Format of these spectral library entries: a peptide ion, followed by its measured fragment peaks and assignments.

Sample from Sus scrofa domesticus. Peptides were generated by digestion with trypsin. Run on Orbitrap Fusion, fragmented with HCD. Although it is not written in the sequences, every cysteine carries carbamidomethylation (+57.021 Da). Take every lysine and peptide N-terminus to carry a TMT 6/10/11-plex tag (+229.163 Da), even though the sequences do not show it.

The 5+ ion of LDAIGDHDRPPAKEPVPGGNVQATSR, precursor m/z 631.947
102.055 7 imm(E)
110.071 43 imm(H)
120.081 7
136.076 9
155.081 12 int. PG
158.092 7 y1-NH3
169.133 6
173.149 6
173.491 20
175.119 35 y1
188.159 7
212.102 10 int. PGG
230.170 100 intact tag
241.109 7
245.124 6 y2-NH3
248.180 98
262.151 7 y2
304.142 7
315.259 8 a1
326.146 12 int. PGGN
343.254 16 b1
363.199 12 y3
365.239 12
376.276 44
434.236 34 y4
447.312 10
458.281 28 b2
473.328 9
480.281 10
505.317 9
518.790 8
529.319 26 b3
545.269 12 y5-NH3
554.318 8
559.328 8
562.294 34 y5
573.866 6
600.842 24
611.821 6 b9^2
617.347 6
626.008 7
628.342 6 precursor-H2O^5
649.367 11
658.698 20 b14^3
661.363 9 y6
664.885 10
679.378 6
680.386 7
691.050 12 b15^3
714.740 30
715.075 46
724.071 21 b16^3
758.424 11
789.094 6
790.097 8
795.105 9
814.449 27 b6
823.451 7
829.456 7
832.449 21 b20^3
889.448 12 y9
969.473 7 y10-NH3
986.500 15 y10
1104.663 7
Reliability: 0.99

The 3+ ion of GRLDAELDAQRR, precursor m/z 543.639
102.055 6 imm(E)
110.071 16
112.087 11 imm(R-NH3)
115.086 6
149.541 6
149.550 10
149.561 15
149.571 7
157.108 8 y1-H2O
158.092 9 y1-NH3
175.119 100 y1
222.150 14 b2^2
230.170 26 intact tag
248.180 36
265.661 54 y4^2
300.213 20
336.205 97 b4^2
374.214 13
379.717 12 y6^2
422.247 12
426.265 7 b2-NH3
436.244 22 b6^2
470.282 6
479.756 18 y8^2
491.605 40
501.301 5
511.258 12
513.288 14 y4-NH3
517.275 15
517.624 10
523.627 41
529.632 12
530.310 9 y4
531.961 10
532.291 11
537.634 19 precursor-H2O^3
537.964 68 precursor-NH3^3
550.299 43 b8^2
572.323 14
585.817 8 b9^2
628.314 9 y5-NH3
649.846 9 b10^2
654.375 23 b4-NH3
659.349 6
671.400 14 b4
698.385 6
706.377 6
706.884 11
707.877 8
719.383 6 b11-NH3^2
725.411 7 b5-NH3
727.893 11 b11^2
728.390 19 b11^2 isotope
729.880 7
736.900 8
741.396 6 y6-NH3
784.391 6
802.400 6
854.455 10 b6-NH3
871.474 6 b6
941.472 9 y8-NH3
1082.561 6 b8-NH3
1099.587 16 b8
1315.708 9
Reliability: 0.99

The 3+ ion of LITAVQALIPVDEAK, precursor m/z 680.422
101.071 12 imm(Q)
102.055 8 imm(E)
110.071 13
120.081 60
136.075 29
149.544 11
149.553 20
149.564 23
149.573 12
159.091 8
169.133 22
173.491 10
175.119 15
183.149 11
197.128 14
201.123 8
211.144 8
228.134 12
229.118 8
230.170 100 intact tag
248.181 31
288.201 7
305.710 10
312.155 10 int. PVD
343.254 17 b1
364.249 26
376.275 90 y1
428.279 8
433.297 40
447.312 28 y2
456.337 14 b2
463.307 15
463.795 11
473.328 8
475.345 10
489.359 15
504.333 8
505.318 13
546.380 17
557.386 11 b3
576.355 21 y3
618.378 23
628.422 79 b4
635.856 14
647.426 9
691.382 34 y4
694.897 8
701.413 14
713.442 13
727.492 44 b5
730.407 10
769.500 23
772.453 8
773.463 11
783.520 8
790.446 7 y5
801.439 11
843.493 8
855.548 21 b6
882.589 9
887.502 73 y6
926.587 36 b7
987.554 9
1039.672 11 b8
Reliability: 0.99

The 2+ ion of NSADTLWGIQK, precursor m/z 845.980
120.081 7
159.091 12 imm(W)
173.149 6
173.490 15
173.499 6
175.119 8
188.159 5
230.170 100 intact tag
248.180 8
315.259 5
316.218 7 a1
343.254 7
344.213 18 b1
376.275 52 y1
403.250 9 a2
431.245 14 b2
433.297 6
458.281 20
487.307 6 y6^2
489.359 9
502.281 9 b3
504.334 30 y2
513.810 17
560.396 10
587.323 9
617.308 62 b4
617.418 10 y3
621.344 6
628.340 8
658.360 6
673.480 6
674.438 43 y4
717.361 10
718.356 36 b5
785.459 5
801.539 5
803.443 11 a6
807.407 8
813.428 6 b6-H2O
831.439 34 b6
836.989 17
837.482 21
837.972 12
860.518 34 y5
890.464 8
921.449 10
929.560 8
973.601 8 y6
989.522 6 a7
1007.402 7
1017.519 15 b7
1018.522 18 b7 isotope
1026.611 16
1032.482 5
1074.537 20 b8
1074.651 18 y7
1131.610 6
1187.623 9 b9
1202.643 5
1315.703 5
1316.691 6
1533.834 10
1534.840 10
1536.843 8
Reliability: 0.99